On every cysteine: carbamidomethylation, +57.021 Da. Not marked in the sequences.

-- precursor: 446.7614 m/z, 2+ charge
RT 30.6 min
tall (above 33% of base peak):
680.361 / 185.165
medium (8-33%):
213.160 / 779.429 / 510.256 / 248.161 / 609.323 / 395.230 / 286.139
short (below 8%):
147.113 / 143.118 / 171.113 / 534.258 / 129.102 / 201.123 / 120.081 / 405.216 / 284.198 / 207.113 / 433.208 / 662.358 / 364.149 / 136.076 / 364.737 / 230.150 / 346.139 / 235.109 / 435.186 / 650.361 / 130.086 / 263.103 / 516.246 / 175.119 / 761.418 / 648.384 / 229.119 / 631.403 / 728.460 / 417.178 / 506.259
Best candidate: LVAVDFTK (confidence 0.99)
Molecular formula: C42H69N9O12; Calculated monoisotopic mass: 891.5066 Da; Intensity explained: 91%; Bond coverage: 7 of 7; Residues the ladder does not order: none
Interpreted peaks: {"120.08": "imm(F)", "129.10": "y1-H2O", "130.09": "y1-NH3", "143.12": "internal-VA-CO", "147.11": "y1", "171.11": "internal-VA", "185.17": "a2", "213.16": "b2", "230.15": "y2-H2O", "235.11": "internal-DF-CO", "248.16": "y2", "263.10": "internal-DF", "284.20": "b3", "286.14": "internal-AVD", "346.14": "internal-DFT-H2O", "364.15": "internal-DFT", "395.23": "y3", "433.21": "internal-AVDF", "510.26": "y4", "609.32": "y5", "662.36": "y6-H2O", "680.36": "y6", "761.42": "y7-H2O", "779.43": "y7"}

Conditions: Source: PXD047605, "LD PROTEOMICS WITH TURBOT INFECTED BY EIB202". Source species: Scophthalmus maximus. The sample: material: liver lipid droplets; time: 48 hours post-injection; treatment: PBS injection (control). Proteolytic enzyme: trypsin. The measurements used Q Exactive HF as the mass spectrometer and HCD for fragmentation.